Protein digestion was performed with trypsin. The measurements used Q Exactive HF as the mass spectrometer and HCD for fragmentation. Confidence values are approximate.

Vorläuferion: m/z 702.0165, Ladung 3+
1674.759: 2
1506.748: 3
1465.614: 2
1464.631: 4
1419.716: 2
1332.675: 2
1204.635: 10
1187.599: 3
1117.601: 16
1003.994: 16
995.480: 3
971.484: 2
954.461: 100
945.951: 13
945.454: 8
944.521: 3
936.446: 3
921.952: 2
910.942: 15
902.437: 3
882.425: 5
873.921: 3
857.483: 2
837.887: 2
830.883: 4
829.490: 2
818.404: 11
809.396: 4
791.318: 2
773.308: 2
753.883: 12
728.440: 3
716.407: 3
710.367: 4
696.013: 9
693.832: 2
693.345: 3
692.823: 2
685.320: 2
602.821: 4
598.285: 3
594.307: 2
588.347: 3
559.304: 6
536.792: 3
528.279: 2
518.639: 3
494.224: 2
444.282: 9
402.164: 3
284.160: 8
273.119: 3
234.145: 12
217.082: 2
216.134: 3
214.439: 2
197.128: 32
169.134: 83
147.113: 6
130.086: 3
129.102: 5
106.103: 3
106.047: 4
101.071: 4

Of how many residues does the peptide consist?
Residues: 19.

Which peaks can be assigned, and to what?
immonium Q 101.071; y1-H2O 129.102; y1-NH3 130.086; y1 147.113; a2 169.134; b2 197.128; y2-H2O 216.134; int(ES) 217.082; y2 234.145; int(SGQ) 273.119; b3 284.160; int(SGQE) 402.164; y4 444.282; y9^2 559.304; y10-NH3^2 594.307; b6 598.285; y10^2 602.821; b7 685.320; parent-H2O^3 696.013; y12^2 710.367; y6 728.440; y13^2 753.883; y14-H2O^2 809.396; y14^2 818.404; b15^2 830.883; y7 857.483; y15-NH3^2 873.921; y15^2 882.425; y16-NH3^2 902.437; y16^2 910.942; y17-H2O^2 945.454; y17-NH3^2 945.951; y17^2 954.461; y18-NH3^2 995.480; y18^2 1003.994; y9 1117.601; y10-NH3 1187.599; y10 1204.635; y12 1419.716; y13 1506.748

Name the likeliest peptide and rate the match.
PVSGQESSQSPYERQPLSK
Match confidence: 99%

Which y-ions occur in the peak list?
y1, y2, y4, y6, y7, y9, y10, y12, y13, y14, y15, y16, y17 and y18.

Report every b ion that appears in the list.
b2, b3, b6, b7 and b15.